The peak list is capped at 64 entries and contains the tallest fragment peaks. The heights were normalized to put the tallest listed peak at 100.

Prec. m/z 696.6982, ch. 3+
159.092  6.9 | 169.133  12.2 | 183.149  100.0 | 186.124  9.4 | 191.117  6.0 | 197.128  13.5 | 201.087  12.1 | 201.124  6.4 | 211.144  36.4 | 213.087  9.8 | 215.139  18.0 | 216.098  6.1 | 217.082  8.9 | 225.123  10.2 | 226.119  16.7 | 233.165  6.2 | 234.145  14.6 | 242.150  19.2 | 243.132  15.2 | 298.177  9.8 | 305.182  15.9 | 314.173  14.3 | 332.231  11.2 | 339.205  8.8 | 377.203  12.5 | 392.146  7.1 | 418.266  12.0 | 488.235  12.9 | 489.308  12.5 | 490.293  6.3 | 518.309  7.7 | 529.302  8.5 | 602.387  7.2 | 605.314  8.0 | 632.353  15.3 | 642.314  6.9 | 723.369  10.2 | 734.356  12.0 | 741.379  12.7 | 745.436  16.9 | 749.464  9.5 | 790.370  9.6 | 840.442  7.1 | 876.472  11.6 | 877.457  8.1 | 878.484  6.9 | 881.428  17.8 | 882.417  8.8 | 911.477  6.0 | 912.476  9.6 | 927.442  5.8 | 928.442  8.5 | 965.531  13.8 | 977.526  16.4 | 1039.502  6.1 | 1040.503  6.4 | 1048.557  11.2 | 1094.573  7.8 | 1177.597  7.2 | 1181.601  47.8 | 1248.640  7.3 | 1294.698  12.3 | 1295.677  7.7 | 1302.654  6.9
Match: VPQLSESVAEATMLNWK(+57.02)K [low]; or VPQLSESVAEATMLNWKK(+57.02) [very low]
Too few site-determining ions to place the modification firmly.
Peak identities under the best match: 332.23 -> y2+ | 518.31 -> y3+ | 632.35 -> y4+ | 745.44 -> y5+ | 876.47 -> y6+ | 977.53 -> y7+ | 1048.56 -> y8+ | 1177.60 -> y9+ | 1248.64 -> y10+ | 197.13 -> b2+ | 741.38 -> b7+ | 840.44 -> b8+ | 911.48 -> b9+ | 723.37 -> b7-H2O+ | 169.13 -> a2+ | 339.21 -> internal PQL | 159.09 -> Imm-W

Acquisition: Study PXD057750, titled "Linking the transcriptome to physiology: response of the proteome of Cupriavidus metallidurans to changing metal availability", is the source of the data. In terms of species, the sample is from Cupriavidus metallidurans CH34. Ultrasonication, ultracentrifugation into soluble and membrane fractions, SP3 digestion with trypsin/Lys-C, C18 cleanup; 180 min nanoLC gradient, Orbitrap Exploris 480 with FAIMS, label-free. Conditions of this sample: medium: Tris-buffered mineral salt medium with sodium gluconate. Proteins were digested with trypsin. Measured on Orbitrap Exploris 480 (HCD).